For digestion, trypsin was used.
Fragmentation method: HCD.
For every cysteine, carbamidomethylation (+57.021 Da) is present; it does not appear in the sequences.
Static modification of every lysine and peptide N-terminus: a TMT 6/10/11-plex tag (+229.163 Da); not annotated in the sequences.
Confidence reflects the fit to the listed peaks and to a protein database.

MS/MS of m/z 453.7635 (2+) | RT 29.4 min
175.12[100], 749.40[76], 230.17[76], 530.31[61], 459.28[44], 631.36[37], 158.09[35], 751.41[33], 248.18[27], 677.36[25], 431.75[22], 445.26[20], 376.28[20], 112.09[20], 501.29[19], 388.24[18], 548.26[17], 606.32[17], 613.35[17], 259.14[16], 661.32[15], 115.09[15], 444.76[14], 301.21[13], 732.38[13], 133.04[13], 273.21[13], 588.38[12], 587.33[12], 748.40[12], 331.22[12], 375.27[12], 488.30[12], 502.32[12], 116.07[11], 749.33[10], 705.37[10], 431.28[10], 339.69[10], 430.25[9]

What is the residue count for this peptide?
7 residues in total.

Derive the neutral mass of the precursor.
905.512 Da, calculated as (m/z − 1.00728) × 2.

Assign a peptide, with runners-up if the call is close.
{"ASAATTR": 0.99}

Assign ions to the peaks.
175.12,y1
230.17,tag ion
530.31,b4
459.28,b3
631.36,b5
158.09,y1-NH3
112.09,imm. R-NH3
388.24,b2
606.32,y6
613.35,b5-H2O
259.14,y2-NH3
444.76,precursor-H2O++
301.21,b1
273.21,a1
502.32,a4
431.28,a3